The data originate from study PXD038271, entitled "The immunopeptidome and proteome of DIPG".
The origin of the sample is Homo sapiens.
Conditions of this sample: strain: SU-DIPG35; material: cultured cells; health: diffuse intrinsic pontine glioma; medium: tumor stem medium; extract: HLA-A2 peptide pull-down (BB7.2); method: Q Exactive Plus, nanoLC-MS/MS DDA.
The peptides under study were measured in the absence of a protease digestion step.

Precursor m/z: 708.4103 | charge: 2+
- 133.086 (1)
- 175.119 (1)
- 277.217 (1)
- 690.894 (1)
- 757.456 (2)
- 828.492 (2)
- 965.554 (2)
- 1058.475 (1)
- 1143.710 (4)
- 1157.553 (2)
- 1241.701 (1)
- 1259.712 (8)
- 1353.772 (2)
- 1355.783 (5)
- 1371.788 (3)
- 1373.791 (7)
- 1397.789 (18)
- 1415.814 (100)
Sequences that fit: {"(ac)-TERRVPFSLLR": "tentative"}
Measured neutral mass: 1414.806 Da
Interpreted peaks: 175.119 = y1; 1143.710 = y9; 1241.701 = b10; 1415.814 = p